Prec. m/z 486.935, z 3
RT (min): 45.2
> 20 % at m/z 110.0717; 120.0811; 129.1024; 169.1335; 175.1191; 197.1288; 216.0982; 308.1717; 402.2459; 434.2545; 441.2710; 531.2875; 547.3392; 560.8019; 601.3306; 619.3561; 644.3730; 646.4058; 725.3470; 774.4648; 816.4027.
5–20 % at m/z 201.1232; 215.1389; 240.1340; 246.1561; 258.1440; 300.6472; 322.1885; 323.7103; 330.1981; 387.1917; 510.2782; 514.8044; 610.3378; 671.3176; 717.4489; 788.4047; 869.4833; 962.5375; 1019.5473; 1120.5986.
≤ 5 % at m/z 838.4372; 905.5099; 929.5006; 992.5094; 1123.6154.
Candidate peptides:
1) AAPVTGGMGAVLMRK - firm
Modifications: none
Theoretical neutral mass: 1457.7847 Da
Intensity explained: 39%
Bonds covered: 10 of 14
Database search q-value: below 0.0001
Source protein: Protein SON (Son, Q9QX47)
Location: 2319-2333
Observed mass: 1457.783 Da
Peak labels: y3 434.2545, y4 547.3392, y5 646.4058, y5(2+) 323.7103, y6 717.4489, y7 774.4648, y8 905.5099, y9 962.5375, y10 1019.5473, y10(2+) 510.2782, y11 1120.5986, y11(2+) 560.8019, y12(2+) 610.3378, b3 240.1340, y1-H2O 129.1024, y12-H2O(2+) 601.3306, int. TGG 216.0982, int. VTG 258.1440

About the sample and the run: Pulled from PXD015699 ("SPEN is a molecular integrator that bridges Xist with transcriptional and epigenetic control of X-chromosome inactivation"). Organism of origin: Mus musculus. Recorded for this sample: material: nuclear extract; extract: GFP-trap immunoprecipitate. Peptides were produced with trypsin as the protease. Data were collected with HCD fragmentation on Q Exactive HF-X.